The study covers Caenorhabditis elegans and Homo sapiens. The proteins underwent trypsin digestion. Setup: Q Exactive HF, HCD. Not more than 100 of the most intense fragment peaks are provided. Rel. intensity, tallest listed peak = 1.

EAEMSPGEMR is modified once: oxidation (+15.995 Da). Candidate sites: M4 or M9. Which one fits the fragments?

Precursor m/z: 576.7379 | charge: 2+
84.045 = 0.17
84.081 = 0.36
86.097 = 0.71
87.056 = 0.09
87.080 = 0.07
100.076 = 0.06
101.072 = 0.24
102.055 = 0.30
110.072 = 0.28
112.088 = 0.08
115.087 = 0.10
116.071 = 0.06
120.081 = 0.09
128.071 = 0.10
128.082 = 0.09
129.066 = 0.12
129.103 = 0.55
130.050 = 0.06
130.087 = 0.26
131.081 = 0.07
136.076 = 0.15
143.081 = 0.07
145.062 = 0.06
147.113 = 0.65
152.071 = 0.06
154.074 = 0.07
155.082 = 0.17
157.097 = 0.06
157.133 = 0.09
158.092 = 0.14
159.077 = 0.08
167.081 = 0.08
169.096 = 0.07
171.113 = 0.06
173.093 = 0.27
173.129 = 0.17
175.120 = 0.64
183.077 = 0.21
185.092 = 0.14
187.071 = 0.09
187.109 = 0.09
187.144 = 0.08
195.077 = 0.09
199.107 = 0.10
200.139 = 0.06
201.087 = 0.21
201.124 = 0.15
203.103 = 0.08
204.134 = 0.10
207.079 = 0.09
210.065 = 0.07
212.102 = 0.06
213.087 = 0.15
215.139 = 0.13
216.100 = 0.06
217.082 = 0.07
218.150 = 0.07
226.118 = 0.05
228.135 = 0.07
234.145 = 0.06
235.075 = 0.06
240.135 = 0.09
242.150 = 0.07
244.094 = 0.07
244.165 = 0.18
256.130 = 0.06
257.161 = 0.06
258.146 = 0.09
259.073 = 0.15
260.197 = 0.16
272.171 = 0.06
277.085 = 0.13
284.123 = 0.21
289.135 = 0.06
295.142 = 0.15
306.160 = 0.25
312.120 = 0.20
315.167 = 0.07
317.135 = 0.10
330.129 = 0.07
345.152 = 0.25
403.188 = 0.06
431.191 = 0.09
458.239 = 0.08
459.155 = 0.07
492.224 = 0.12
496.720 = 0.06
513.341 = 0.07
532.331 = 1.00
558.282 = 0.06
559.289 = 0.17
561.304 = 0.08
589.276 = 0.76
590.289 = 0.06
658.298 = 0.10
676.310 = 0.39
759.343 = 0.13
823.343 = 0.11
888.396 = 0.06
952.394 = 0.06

The modified residue is M4: EAEM[Oxidation]SPGEMR. When tested against y2 at 306.160, y5 at 589.276 and y6 at 676.310, the placement at M4 holds and the placement at M9 does not.

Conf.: confident, 99%
Fragment assignments: 175.120 y1, 306.160 y2, 492.224 y4, 589.276 y5, 295.142 y5^2+, 676.310 y6, 823.343 y7, 952.394 y8, 201.087 b2, 330.129 b3, 158.092 y1-NH3, 289.135 y2-NH3, 658.298 y6-H2O, 759.343 y7-CH4SO, 183.077 b2-H2O, 312.120 b3-H2O, 459.155 b4-H2O, 102.055 a1, 173.093 a2, 284.123 PGE internal, 84.045 imm(E-H2O), 112.088 imm(R-NH3)